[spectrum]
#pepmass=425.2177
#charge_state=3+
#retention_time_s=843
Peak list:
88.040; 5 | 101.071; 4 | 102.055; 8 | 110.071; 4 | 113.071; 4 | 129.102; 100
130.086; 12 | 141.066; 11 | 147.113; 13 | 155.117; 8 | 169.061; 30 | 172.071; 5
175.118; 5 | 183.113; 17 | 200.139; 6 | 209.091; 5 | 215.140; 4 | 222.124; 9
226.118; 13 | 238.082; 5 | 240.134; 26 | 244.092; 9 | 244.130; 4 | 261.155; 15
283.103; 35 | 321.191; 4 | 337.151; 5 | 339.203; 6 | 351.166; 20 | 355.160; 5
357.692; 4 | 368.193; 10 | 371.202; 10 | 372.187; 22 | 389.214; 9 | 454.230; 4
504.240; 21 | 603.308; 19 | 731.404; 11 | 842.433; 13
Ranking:
  EGNIEKVDQNK (prob. 0.99)
PTMs: none
Error: +0.2 ppm
Share of listed intensity explained: 67%
Cleavages seen: 6 of 10
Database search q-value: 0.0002
Protein: Periplasmic binding family protein (BG04_4294, A0A0B6A8T1)
Residues: 283-293
Observed mass: 1272.631 Da
Annotation:
129.102: y1-H2O
283.103: b3-H2O
169.061: b2-H2O
372.187: y3-NH3
504.240: y4
603.308: y5
261.155: y2
842.433: y7-H2O
147.113: y1
130.086: y1-NH3
731.404: y6
371.202: y3-H2O
244.092: internal DQ
389.214: y3
102.055: a1
88.040: immonium D
172.071: internal GN
244.130: y2-NH3
101.071: immonium Q
357.692: y6-NH3²⁺

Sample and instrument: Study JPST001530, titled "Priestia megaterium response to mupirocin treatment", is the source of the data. Material from Priestia megaterium NBRC 15308 = ATCC 14581 was analysed. Digestion: trypsin. Source instrument: Q Exactive.